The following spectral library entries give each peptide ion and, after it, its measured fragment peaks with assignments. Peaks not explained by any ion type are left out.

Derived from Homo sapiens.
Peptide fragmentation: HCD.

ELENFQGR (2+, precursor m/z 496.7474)
120.082 20 imm(F)
158.093 9 y1-NH3
175.120 16 y1
215.140 98 a2
225.125 34 b2-H2O
226.084 15 internal-EN-H2O
232.142 73 y2
234.126 5 internal-NF-CO
243.135 18 b2
244.094 15 internal-EN
262.120 4 internal-NF
276.136 6 internal-FQ
342.189 3 y3-H2O
343.174 29 y3-NH3
354.169 10 b3-H2O
360.201 56 y3
373.152 12 internal-ENF-H2O
390.179 4 internal-NFQ
391.164 4 internal-ENF
468.213 5 b4-H2O
490.244 7 y4-NH3
507.271 69 y4
604.288 23 y5-NH3
621.314 97 y5
732.347 20 y6-H2O
733.335 33 y6-NH3
750.357 100 y6
863.435 4 y7
Chance of being right: 0.99